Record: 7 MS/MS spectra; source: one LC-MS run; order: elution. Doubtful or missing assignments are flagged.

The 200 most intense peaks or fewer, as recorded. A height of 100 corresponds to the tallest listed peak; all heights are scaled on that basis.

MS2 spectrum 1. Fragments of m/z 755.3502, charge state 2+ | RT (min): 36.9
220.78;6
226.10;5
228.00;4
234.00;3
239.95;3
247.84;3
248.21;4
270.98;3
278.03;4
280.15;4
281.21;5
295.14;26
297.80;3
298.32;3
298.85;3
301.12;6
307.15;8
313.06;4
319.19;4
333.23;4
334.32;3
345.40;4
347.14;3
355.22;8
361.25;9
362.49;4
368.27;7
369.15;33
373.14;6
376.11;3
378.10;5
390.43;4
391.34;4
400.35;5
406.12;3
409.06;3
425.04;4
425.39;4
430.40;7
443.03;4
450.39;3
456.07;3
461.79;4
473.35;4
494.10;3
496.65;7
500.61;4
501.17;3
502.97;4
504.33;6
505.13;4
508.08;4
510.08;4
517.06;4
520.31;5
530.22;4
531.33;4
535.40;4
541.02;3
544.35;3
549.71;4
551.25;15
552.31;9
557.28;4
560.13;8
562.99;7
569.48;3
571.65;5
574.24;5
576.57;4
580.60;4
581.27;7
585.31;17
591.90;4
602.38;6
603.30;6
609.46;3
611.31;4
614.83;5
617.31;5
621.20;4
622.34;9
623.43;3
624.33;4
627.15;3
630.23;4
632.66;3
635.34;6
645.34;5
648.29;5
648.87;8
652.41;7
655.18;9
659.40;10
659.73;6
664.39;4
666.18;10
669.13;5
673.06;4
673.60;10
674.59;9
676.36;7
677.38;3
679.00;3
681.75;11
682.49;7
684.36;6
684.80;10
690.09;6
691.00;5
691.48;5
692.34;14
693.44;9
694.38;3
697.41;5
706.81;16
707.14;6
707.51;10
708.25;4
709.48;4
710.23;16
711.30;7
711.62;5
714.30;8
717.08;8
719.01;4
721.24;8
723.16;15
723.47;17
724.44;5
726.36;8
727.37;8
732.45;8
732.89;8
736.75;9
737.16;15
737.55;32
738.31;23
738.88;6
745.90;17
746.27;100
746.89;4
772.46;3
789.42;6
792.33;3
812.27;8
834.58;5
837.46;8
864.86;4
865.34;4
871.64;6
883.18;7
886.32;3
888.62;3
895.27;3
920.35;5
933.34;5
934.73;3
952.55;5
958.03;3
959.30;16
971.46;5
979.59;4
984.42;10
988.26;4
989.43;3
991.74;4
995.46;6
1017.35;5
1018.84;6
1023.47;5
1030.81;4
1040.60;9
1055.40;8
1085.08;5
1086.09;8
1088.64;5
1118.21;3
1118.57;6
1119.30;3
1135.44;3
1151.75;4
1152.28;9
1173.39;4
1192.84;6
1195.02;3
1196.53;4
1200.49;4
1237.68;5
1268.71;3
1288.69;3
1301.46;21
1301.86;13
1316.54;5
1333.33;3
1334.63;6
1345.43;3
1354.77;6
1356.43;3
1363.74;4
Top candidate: HATDTFTNAAM[Oxidation]VSK
Confidence in the match: 99%
Could also be: none found
Peak assignments:
333.23	y3
369.15	y7++
425.04	b4
551.25	y5
622.34	y6
623.43	y6 isotope
655.18	b6-H2O
746.27	precursor-H2O++
837.46	y8
959.30	b9
984.42	y9
1200.49	y11
1301.46	y12

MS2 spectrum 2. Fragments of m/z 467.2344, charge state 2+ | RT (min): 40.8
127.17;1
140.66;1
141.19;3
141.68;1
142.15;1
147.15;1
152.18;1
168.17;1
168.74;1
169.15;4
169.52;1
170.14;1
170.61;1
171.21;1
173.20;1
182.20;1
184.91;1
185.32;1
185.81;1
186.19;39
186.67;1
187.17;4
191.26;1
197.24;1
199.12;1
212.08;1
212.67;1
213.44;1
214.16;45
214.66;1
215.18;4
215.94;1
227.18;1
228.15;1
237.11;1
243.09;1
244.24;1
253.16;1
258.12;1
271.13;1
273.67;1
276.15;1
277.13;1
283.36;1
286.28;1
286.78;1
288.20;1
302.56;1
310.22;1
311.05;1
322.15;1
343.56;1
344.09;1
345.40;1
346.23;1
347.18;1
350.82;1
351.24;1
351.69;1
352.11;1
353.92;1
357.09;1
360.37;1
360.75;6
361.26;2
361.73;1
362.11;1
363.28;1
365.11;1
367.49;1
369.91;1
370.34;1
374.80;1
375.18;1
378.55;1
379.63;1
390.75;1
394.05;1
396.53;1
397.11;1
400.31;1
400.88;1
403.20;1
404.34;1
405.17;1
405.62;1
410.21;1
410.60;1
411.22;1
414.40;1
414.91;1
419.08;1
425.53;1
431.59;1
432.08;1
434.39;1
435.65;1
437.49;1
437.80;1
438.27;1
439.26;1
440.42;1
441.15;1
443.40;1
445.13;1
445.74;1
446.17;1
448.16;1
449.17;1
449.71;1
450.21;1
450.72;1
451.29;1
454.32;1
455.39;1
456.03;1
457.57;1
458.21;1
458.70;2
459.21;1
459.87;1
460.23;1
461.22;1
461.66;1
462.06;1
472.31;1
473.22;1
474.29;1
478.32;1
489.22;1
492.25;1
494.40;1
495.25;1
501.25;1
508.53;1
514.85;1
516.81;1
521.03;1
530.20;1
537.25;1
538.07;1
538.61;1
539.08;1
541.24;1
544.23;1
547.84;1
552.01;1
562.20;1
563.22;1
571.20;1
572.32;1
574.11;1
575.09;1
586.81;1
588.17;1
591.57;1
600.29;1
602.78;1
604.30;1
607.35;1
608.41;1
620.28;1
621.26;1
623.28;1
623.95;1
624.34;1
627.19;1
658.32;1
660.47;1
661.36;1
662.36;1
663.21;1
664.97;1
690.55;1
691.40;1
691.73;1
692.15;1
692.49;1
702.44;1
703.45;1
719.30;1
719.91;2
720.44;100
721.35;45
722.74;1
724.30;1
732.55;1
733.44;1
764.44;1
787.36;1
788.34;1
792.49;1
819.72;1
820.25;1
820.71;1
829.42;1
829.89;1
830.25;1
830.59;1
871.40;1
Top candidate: NVPEFAEK
Confidence in the match: 60%
Could also be: none found
Peak assignments:
186.19	a2
214.16	b2
360.75	y6++
720.44	y6
721.35	y6 isotope

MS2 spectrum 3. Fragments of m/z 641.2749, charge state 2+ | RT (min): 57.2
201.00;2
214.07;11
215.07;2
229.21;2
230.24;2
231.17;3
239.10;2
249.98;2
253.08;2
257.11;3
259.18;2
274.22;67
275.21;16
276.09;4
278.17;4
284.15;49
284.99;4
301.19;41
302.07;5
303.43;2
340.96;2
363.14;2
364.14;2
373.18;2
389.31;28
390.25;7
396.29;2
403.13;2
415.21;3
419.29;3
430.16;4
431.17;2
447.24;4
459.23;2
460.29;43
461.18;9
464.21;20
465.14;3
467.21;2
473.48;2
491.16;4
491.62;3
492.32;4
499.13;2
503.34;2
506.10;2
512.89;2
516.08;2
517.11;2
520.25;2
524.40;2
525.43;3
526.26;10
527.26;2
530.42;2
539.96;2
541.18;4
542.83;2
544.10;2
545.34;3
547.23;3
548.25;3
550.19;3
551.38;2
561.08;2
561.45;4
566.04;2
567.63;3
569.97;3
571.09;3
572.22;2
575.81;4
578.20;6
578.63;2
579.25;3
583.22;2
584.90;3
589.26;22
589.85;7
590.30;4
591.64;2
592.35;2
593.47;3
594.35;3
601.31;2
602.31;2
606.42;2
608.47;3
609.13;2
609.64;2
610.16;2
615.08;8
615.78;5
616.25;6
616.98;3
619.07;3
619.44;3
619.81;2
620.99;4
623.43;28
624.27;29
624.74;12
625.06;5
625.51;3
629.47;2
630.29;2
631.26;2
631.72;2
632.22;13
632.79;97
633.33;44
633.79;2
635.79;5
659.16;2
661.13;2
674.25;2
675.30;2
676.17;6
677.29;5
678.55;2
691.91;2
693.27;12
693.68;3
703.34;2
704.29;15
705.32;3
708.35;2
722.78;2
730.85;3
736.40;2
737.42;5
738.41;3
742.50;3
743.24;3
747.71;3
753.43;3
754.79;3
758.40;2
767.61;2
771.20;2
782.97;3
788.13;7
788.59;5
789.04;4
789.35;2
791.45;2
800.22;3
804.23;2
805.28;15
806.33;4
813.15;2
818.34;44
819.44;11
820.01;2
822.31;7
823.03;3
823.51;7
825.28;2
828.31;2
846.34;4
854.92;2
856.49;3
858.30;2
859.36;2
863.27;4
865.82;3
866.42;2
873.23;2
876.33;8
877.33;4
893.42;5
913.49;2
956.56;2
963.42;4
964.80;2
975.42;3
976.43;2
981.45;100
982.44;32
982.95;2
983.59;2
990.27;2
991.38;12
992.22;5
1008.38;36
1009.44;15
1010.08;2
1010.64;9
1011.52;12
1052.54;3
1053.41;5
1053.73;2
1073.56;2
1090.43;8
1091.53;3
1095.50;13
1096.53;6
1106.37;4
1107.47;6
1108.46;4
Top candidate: WNYNDEADVR
Confidence in the match: 99%
Could also be: none found
Peak assignments:
274.22	y2
284.15	b2-NH3
301.19	b2
389.31	y3
390.25	y3 isotope
460.29	y4
461.18	y4 isotope
464.21	b3
465.14	b3 isotope
578.20	b4
589.26	y5
632.22	precursor-H2O++
693.27	b5
704.29	y6
705.32	y6 isotope
805.28	b6-NH3
806.33	b6-NH3 isotope
818.34	y7
819.44	y7 isotope
822.31	b6
876.33	b7-NH3
877.33	b7-NH3 isotope
893.42	b7
963.42	y8-H2O
981.45	y8
982.44	y8 isotope
991.38	b8-NH3
992.22	b8-NH3 isotope
1008.38	b8
1009.44	b8 isotope
1090.43	b9-NH3
1091.53	b9-NH3 isotope
1095.50	y9
1096.53	y9 isotope
1107.47	b9
1108.46	b9 isotope

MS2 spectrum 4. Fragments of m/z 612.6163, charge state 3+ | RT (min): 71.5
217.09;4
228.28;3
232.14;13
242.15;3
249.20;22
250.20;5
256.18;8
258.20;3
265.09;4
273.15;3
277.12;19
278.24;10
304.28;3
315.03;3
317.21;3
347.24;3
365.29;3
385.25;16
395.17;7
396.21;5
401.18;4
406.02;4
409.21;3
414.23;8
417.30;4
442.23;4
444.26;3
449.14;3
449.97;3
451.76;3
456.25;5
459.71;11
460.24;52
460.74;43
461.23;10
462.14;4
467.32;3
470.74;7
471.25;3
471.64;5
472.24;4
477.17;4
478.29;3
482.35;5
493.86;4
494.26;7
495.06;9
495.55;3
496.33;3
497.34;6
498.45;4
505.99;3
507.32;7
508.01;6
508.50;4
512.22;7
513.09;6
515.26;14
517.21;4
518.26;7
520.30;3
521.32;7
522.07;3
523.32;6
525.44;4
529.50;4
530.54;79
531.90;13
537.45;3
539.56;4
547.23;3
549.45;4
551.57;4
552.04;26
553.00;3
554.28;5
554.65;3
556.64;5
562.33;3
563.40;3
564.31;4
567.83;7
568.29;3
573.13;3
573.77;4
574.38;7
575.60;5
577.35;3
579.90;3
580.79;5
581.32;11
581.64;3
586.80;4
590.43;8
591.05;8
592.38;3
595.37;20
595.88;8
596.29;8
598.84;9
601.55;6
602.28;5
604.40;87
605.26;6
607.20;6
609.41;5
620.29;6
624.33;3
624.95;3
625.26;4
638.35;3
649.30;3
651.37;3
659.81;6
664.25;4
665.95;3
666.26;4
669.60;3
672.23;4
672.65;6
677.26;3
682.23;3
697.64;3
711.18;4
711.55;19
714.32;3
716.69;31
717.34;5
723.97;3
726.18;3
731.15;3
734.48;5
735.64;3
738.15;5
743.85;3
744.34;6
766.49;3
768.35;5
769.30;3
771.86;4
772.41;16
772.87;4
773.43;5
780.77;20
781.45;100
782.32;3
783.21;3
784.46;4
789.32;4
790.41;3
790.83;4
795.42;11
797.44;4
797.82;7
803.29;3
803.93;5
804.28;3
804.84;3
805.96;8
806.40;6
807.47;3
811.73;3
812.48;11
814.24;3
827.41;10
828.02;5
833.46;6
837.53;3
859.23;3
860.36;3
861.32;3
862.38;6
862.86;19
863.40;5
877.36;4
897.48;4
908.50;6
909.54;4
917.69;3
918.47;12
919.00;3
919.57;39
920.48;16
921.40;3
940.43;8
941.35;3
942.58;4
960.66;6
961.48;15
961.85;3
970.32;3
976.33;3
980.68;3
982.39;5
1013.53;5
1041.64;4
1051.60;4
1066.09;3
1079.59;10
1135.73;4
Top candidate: IYESM[Oxidation]QKPAFMFDGR
Confidence in the match: 90%
Could also be: none found
Peak assignments:
232.14	y2
249.20	a2
277.12	b2
494.26	y4
598.84	y10++
625.26	y5
768.35	b6
769.30	b6 isotope
772.41	y6
780.77	y13++
940.43	y8
941.35	y8 isotope

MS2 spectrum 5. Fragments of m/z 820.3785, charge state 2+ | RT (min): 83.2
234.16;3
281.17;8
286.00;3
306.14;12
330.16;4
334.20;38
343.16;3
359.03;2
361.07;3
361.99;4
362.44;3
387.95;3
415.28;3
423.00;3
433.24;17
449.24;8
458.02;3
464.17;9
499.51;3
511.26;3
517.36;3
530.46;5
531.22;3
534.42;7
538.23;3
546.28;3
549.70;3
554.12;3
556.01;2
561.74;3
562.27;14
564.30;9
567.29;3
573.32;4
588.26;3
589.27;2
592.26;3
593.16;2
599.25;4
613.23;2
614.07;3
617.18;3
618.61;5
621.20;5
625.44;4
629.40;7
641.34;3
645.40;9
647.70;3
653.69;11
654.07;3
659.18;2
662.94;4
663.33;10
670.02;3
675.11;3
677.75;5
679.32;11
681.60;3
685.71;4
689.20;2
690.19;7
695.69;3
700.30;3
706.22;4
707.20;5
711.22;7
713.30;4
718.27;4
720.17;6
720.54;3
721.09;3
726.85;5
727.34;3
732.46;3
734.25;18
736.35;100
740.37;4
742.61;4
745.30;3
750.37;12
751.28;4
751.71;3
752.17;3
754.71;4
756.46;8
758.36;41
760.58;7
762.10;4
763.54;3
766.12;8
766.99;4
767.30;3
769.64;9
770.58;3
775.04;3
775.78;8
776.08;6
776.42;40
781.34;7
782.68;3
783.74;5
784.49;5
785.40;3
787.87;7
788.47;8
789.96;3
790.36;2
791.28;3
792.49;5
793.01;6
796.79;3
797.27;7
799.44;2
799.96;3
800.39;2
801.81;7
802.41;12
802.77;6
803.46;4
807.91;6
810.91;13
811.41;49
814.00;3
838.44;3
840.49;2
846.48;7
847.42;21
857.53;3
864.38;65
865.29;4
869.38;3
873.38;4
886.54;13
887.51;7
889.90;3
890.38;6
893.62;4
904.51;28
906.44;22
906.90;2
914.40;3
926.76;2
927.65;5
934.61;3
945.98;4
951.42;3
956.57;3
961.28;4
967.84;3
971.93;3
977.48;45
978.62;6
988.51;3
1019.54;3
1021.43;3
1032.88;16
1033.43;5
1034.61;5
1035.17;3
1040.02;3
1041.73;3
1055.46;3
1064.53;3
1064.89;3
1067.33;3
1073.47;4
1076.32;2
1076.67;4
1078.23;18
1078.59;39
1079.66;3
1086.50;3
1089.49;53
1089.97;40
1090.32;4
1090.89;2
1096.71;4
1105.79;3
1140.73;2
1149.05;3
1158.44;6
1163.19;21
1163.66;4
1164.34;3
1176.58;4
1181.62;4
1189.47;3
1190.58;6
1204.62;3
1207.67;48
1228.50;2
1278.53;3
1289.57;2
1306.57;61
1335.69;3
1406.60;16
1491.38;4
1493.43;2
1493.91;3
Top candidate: FWVETLQGDDSGASK
Confidence in the match: 99%
Could also be: none found
Peak assignments:
234.16	y2
306.14	a2
334.20	b2
415.28	b3-H2O
433.24	b3
449.24	y5
546.28	y6-H2O
562.27	b4
564.30	y6
645.40	b5-H2O
653.69	y13++
663.33	b5
679.32	y7
718.27	y8-H2O
736.35	y8
758.36	b6-H2O
776.42	b6
811.41	precursor-H2O++
847.42	y9-NH3
864.38	y9
865.29	y9 isotope
886.54	b7-H2O
904.51	b7
977.48	y10
978.62	y10 isotope
1078.59	y11
1079.66	y11 isotope
1190.58	y12-NH3
1207.67	y12
1278.53	b11
1306.57	y13
1335.69	b12
1406.60	b13

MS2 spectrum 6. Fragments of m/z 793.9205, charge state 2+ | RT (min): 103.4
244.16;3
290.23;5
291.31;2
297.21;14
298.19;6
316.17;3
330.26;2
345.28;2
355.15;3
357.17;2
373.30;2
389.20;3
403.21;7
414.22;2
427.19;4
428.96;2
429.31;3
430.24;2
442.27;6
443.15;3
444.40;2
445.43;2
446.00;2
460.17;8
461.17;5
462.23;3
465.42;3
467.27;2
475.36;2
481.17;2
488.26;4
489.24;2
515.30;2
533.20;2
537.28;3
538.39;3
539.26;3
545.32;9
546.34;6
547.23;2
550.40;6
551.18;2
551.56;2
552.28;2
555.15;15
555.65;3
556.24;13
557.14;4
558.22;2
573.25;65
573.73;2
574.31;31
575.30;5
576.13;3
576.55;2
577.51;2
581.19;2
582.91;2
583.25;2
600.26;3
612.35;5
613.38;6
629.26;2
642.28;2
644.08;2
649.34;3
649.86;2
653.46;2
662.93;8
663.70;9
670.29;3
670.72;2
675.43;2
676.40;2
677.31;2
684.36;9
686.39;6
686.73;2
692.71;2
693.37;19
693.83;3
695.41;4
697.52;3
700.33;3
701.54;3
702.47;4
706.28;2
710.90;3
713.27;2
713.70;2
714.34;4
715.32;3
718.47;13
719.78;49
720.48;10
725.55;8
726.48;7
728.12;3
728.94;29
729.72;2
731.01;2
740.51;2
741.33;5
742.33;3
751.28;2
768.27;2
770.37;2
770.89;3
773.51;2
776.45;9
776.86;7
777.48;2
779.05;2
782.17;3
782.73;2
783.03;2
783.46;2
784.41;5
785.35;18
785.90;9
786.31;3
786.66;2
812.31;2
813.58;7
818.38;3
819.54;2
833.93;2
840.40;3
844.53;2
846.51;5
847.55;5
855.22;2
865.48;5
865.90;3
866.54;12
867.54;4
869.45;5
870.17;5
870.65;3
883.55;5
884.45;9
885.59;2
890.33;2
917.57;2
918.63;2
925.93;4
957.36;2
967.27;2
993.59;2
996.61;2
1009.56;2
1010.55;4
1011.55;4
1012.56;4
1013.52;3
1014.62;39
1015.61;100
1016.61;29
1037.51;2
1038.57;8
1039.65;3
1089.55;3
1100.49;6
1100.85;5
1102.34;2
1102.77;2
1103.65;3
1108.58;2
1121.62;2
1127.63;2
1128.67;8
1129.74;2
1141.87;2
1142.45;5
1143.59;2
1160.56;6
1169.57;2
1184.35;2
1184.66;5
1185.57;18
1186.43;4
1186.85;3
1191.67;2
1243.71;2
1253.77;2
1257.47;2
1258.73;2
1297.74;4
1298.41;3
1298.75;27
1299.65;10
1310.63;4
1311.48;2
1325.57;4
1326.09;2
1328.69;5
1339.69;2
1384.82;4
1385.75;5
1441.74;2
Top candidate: SEQDLPAKPAFLSAL
Confidence in the match: 99%
Could also be: none found
Peak assignments:
290.23	y3
345.28	b3
403.21	y4
460.17	b4
545.32	a5
550.40	y5
555.15	b5-H2O
573.25	b5
670.29	b6
718.47	y7
741.33	b7
742.33	b7 isotope
785.90	precursor-NH3++
846.51	y8
869.45	b8
1014.62	y10
1127.63	y11
1184.66	b11
1297.74	b12
1384.82	b13

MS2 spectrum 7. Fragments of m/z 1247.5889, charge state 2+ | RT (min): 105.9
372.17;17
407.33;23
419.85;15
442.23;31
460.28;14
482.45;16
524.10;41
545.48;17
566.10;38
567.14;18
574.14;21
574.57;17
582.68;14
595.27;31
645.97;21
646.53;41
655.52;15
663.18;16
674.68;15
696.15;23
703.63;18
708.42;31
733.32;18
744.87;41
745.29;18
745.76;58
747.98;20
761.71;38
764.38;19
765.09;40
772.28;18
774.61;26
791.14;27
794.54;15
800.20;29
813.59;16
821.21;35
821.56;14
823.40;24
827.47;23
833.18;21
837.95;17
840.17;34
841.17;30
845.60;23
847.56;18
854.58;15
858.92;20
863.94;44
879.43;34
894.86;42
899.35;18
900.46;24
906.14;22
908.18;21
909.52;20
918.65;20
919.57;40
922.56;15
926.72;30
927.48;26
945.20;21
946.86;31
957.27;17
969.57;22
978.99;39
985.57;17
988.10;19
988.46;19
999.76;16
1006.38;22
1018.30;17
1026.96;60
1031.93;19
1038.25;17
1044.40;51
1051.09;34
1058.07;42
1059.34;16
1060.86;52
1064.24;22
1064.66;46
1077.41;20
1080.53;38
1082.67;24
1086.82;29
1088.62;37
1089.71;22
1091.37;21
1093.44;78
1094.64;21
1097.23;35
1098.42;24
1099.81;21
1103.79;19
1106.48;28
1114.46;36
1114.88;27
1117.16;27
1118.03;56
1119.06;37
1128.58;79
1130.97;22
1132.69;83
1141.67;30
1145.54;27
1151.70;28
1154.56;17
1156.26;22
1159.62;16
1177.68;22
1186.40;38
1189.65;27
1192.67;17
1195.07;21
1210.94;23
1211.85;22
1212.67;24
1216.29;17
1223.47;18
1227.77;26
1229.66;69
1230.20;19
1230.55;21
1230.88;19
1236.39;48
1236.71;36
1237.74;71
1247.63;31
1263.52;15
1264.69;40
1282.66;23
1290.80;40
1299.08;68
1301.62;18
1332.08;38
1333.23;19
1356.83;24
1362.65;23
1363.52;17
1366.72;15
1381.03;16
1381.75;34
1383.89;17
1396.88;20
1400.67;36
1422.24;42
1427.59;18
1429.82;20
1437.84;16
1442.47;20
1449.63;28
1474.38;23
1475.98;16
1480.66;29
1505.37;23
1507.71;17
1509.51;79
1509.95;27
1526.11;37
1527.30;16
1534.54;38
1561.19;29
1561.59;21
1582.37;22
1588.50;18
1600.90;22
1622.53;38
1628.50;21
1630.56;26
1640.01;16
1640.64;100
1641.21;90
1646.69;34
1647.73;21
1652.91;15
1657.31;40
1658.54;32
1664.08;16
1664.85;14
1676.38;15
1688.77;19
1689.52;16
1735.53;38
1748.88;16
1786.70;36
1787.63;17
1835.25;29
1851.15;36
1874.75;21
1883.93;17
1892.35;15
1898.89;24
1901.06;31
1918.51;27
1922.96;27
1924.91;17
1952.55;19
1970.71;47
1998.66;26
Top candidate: DVNLQGNLMEGSGDDLQLAYDVK
Confidence in the match: 99%
Could also be: none found
Peak assignments:
442.23	b4
524.10	y4
595.27	y5
708.42	y6
957.27	a9
1026.96	y19++
1064.66	y9
1114.46	b10
1236.39	y11
1509.51	y14
1640.64	y15
1786.70	b17
1787.63	b17 isotope
1924.91	y18
1970.71	b19

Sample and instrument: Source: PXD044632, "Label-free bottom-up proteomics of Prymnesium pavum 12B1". The sample was sourced from Prymnesium parvum. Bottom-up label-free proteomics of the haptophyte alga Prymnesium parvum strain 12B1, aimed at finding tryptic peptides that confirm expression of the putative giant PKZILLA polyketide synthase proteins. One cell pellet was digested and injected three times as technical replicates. Sample conditions: strain: 12B1; material: lyophilized cell pellet; extract: tryptic peptides (urea/SDS lysate). Peptides were generated by digestion with trypsin. Fragmentation was carried out by CID, with Orbitrap Fusion as the instrument. Fragment m/z values are accurate only to about 0.5.